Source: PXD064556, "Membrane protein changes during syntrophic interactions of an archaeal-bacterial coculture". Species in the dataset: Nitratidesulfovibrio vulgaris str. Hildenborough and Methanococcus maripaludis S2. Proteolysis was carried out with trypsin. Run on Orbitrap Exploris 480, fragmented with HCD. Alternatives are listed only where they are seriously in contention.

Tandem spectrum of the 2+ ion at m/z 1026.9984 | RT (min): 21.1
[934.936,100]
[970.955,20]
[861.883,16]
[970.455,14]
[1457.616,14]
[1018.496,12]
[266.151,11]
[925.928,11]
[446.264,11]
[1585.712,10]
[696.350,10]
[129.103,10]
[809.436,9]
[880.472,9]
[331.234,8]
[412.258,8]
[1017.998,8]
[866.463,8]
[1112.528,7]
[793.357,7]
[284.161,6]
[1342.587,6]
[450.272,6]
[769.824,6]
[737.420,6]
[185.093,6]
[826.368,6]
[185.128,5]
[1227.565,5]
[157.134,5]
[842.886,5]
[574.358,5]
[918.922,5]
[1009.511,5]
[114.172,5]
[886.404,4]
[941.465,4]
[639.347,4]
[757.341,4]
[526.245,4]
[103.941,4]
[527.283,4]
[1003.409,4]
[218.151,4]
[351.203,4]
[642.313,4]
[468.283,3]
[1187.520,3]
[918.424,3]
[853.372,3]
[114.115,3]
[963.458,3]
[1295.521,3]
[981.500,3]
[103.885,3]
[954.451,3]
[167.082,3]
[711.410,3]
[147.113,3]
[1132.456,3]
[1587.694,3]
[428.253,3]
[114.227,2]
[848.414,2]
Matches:
1. IAPSVKDDDMDEYKDLAK (confident, 99%)
PTMs: none
Molecular formula: C88H141N21O33S
Theoretical neutral mass: 2051.9721 Da
Precursor error: +4.9 ppm
Explained intensity: 80%
Bond coverage: 17 of 17
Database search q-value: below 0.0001
Species: Methanococcus maripaludis
Observed mass: 2051.982 Da
Peak assignments:
147.113 → y1
218.151 → y2
331.234 → y3
446.264 → y4
574.358 → y5
737.420 → y6
866.463 → y7
981.500 → y8
1112.528 → y9
1227.565 → y10
1342.587 → y11
1457.616 → y12
1585.712 → y13
793.357 → y13 2+
842.886 → y14 2+
886.404 → y15 2+
934.936 → y16 2+
970.455 → y17 2+
185.128 → b2
468.283 → b5
711.410 → b7
941.465 → b9
1187.520 → b11
861.883 → b15 2+
918.424 → b16 2+
129.103 → y1-H2O
428.253 → y4-H2O
925.928 → y16-H2O 2+
351.203 → b4-H2O
450.272 → b5-H2O
853.372 → b15-NH3 2+
157.134 → a2
1017.998 → p-H2O 2+
167.082 → internal PS-H2O
185.093 → internal PS
266.151 → internal PSV-H2O
284.161 → internal PSV
412.258 → internal PSVK
527.283 → internal PSVKD
642.313 → internal PSVKDD
918.922 → b16 2+ 13C
970.955 → y17 2+ 13C
1018.496 → p-H2O 2+ 13C